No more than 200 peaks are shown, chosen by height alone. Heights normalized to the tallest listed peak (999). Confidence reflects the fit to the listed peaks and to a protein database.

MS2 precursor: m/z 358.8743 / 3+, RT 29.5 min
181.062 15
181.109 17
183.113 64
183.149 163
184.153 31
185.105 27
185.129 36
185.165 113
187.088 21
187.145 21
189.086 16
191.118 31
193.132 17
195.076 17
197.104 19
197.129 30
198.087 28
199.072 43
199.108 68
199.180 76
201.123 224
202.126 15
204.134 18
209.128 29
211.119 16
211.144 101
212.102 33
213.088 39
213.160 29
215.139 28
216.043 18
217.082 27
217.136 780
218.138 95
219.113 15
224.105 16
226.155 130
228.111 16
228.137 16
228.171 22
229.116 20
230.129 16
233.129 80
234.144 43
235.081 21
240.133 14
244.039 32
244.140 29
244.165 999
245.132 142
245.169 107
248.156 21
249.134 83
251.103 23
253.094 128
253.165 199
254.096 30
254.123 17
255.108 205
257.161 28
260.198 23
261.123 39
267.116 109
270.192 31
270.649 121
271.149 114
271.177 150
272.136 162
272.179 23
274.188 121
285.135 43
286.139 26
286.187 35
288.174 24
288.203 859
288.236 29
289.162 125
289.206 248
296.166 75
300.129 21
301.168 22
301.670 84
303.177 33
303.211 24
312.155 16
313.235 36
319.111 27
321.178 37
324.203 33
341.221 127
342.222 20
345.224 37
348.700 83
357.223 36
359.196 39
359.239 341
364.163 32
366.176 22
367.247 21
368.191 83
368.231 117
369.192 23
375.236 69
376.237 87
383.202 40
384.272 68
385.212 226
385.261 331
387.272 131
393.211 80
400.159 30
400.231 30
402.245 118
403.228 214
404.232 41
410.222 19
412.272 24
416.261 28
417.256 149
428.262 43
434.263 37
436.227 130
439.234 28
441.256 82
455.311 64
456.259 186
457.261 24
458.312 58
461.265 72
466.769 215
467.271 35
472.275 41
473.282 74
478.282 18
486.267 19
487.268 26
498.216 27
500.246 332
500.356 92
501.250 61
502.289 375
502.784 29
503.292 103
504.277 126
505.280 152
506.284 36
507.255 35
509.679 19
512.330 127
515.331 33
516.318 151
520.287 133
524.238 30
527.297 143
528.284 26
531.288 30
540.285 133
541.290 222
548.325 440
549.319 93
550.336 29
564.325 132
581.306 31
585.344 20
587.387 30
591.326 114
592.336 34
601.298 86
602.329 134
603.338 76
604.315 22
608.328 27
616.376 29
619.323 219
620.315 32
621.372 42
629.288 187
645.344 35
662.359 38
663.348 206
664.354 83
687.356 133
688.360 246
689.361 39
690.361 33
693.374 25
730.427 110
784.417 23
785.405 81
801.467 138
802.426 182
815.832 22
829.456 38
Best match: AALRDYPLR
Conf.: 0.99
Mass error: +2.7 ppm; Matched intensity: 23%; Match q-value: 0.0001; Organism: Leishmania mexicana; Order not fixed by the main ion series: L8-R9
Fragment assignments:
m/z 193.132: y3++
m/z 228.171: a3
m/z 270.192: y2-H2O
m/z 271.177: y2-NH3
m/z 272.179: y2-NH3 isotope
m/z 288.203: y2
m/z 289.206: y2 isotope
m/z 367.247: y3-H2O
m/z 368.231: y3-NH3
m/z 384.272: a4
m/z 385.261: y3
m/z 410.222: y6++
m/z 412.272: b4
m/z 456.259: internal-ALRD
m/z 457.261: internal-ALRD isotope
m/z 466.769: y7++
m/z 467.271: y7++ isotope
m/z 502.289: y8++
m/z 527.297: b5
m/z 531.288: y4-NH3
m/z 548.325: y4
m/z 645.344: y5-H2O
m/z 663.348: y5
m/z 664.354: y5 isotope
m/z 802.426: y6-NH3

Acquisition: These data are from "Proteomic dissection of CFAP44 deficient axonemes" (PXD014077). The biological source of the sample is Leishmania mexicana MHOM/GT/2001/U1103. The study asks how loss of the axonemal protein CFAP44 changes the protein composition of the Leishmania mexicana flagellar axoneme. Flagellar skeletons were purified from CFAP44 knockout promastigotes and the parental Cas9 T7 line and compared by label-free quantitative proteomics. Recorded for this sample: strain: MHOM/GT/2001/U1103 Cas9 T7; material: flagellar skeletons (axonemes) of promastigotes; genotype: parental (Cas9 T7); extract: detergent- and salt-insoluble flagellar skeleton fraction. Protease for the digest: trypsin. The instrument was Q Exactive, and the fragmentation method was HCD.